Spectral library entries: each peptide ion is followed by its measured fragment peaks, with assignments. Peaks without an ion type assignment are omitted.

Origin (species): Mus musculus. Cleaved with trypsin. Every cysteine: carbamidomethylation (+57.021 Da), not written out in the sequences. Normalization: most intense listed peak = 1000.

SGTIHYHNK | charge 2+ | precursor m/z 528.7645
110.0714 ... 932 "Imm-H", 129.1022 ... 1000 "y1-H2O"
130.0862 ... 289 "y1-NH3", 136.0761 ... 200 "Imm-Y"
145.0607 ... 218 "b2", 147.1128 ... 446 "y1"
228.0971 ... 316 "b3-H2O", 246.1082 ... 627 "b3"
261.1549 ... 644 "y2", 301.1284 ... 450 "internal HY"
349.6710 ... 412 "y5²⁺", 398.2123 ... 618 "y3"
468.2537 ... 199 "a5", 496.2532 ... 290 "b5"
519.7589 ... 206 "parent-H2O²⁺", 561.2782 ... 593 "y4"
659.3121 ... 429 "b6", 698.3347 ... 792 "y5"
796.3724 ... 221 "b7", 811.4151 ... 225 "y6"
Probability: 99%